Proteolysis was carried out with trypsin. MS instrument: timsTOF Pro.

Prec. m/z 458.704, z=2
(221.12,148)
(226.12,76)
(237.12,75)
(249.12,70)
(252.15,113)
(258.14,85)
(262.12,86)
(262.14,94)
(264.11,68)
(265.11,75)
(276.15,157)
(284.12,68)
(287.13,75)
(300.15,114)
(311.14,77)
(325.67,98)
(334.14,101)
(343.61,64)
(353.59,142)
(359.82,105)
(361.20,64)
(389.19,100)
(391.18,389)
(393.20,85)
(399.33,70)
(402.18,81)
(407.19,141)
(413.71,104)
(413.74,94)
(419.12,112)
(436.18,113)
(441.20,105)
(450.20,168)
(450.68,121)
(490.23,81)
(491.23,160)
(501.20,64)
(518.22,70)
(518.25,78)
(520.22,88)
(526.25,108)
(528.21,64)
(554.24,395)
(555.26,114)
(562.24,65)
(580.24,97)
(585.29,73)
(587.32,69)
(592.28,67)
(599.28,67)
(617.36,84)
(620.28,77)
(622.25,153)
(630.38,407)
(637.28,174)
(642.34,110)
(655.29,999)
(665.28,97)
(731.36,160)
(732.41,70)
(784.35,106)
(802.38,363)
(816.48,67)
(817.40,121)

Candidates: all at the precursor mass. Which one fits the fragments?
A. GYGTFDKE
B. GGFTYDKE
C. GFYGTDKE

Answer: B

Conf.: 0.99
Matched peaks: {"655.29": "y(5)", "554.24": "y(4)", "391.18": "y(3)", "802.38": "y(6)", "637.28": "y(5)-H2O", "276.15": "y(2)", "407.19": "int(YDK)", "784.35": "y(6)-H2O", "262.12": "b(3)"}